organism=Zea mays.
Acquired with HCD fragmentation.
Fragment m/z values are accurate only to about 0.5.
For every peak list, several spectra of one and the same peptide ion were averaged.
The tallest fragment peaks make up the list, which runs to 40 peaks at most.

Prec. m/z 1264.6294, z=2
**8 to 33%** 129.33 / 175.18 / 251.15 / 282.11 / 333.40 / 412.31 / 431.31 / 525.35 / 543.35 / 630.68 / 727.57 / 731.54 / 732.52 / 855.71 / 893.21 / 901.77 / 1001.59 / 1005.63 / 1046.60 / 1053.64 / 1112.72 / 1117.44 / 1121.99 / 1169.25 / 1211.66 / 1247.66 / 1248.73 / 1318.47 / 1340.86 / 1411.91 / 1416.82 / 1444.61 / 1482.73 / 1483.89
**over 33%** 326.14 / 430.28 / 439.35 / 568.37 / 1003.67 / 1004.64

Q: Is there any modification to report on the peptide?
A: None.

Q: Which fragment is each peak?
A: y1-H2O = 129.33, b3 = 326.14, y3 = 333.40, y4-H2O = 412.31, y4 = 430.28, y4 M+1 = 431.31, b4 = 439.35, y5-H2O = 525.35, y5 = 543.35, b5 = 568.37, y7 = 727.57, b6 = 731.54, y8 = 855.71, b16++ = 901.77, b9 = 1046.60, y10 = 1112.72, b10 = 1117.44, y11 = 1211.66, y12 = 1340.86, y13 = 1411.91, b13 = 1416.82, y14 = 1482.73, y14 M+1 = 1483.89

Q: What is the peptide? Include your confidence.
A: STHIEYGEEAAEVEQQALLPSVK - 99%